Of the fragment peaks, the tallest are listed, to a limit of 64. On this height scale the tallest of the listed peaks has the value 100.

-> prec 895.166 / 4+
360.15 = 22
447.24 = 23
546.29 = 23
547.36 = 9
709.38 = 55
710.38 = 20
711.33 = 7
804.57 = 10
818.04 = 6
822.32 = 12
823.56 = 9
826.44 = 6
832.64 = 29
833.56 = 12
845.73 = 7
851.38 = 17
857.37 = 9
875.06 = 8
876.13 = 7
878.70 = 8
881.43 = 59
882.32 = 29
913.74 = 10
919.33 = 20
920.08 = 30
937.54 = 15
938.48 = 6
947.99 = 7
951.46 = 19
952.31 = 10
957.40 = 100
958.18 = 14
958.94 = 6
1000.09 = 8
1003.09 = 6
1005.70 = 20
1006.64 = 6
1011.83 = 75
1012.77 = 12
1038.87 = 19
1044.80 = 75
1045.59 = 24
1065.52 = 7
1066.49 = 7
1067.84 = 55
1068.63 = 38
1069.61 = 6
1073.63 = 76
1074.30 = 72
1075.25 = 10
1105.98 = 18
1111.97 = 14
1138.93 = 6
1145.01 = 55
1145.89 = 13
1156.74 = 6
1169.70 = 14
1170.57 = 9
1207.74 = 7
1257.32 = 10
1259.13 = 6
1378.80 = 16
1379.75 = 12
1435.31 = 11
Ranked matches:
1. VATEHPEIWGNTDGVHYSDSDTTGADLYVSNVK | 90%
PTMs: none
Chemical formula: C155H229N41O57
Monoisotopic mass: 3576.6281 Da
Backbone bonds with an ion: 7 of 32
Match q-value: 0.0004
Annotation: y3+ = 360.15 | y4+ = 447.24 | y5+ = 546.29 | y5+ iso1 = 547.36 | y6+ = 709.38 | y6+ iso1 = 710.38 | y7+ = 822.32 | b25+++ = 881.43 | y8-H2O+ or b26+++ = 919.33 | y8+ = 937.54 | y8+ iso1 = 938.48 | b27+++ = 957.40 | b28+++ = 1011.83 | b29+++ = 1044.80 | y10+ = 1065.52 | b30+++ = 1073.63 | b23++ = 1257.32 | b26++ = 1378.80 | b27++ = 1435.31

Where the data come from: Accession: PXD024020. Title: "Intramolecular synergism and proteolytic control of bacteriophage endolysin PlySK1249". Species listed for the study: Streptococcus agalactiae FSL S3-026 and Streptococcus dysgalactiae subsp. equisimilis SK1249. Protein cleavage by trypsin. Fragment tolerance: 0.5 m/z.